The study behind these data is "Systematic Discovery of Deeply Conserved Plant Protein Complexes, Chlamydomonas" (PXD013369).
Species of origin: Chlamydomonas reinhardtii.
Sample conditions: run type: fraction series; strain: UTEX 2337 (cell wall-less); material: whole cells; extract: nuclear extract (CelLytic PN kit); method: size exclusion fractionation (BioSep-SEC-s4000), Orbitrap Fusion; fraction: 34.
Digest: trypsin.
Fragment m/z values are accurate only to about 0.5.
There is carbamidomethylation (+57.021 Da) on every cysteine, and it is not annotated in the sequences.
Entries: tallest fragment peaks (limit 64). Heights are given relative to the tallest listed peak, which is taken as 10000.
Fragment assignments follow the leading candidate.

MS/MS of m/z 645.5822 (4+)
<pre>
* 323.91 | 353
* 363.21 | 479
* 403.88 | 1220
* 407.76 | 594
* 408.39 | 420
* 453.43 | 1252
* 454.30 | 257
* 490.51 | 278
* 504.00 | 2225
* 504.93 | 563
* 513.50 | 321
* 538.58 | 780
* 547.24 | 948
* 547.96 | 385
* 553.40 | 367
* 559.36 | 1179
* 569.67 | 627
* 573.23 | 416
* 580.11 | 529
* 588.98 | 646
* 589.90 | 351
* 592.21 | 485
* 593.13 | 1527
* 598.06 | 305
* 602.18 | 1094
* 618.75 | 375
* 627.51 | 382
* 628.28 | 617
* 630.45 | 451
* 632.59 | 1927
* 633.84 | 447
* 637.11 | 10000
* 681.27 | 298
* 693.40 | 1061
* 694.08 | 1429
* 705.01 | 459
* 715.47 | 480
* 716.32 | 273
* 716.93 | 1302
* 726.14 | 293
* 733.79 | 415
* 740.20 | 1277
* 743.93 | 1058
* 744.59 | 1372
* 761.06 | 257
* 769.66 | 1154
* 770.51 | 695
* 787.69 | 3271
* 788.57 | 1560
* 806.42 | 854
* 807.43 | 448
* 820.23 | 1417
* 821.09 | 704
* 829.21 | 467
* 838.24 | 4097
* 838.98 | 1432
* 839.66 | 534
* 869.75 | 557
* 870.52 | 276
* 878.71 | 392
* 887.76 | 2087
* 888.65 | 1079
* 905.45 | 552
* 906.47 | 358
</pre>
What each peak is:
y12++: 693.40
y13++: 743.93
y14++: 787.69
y15++: 838.24
y15+++: 559.36
y16++: 887.76
b3: 363.21
b6: 806.42
b6++: 403.88
b7: 905.45
b7++: 453.43
b8++: 504.00
b9++: 547.24
b6 isotope: 807.43
b7 isotope: 906.47
Assignment: KAYPWCVTSTTTSYFLKPTVTK
Reliability: 0.90
Share of listed intensity explained: 33%
Backbone bonds with an ion: 6 of 21
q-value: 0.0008
Source protein: Uncharacterized protein (CHLRE_08g368850v5, A8J460)
Stretches of unproven order: K1-Y3, P4-C6, T11-K22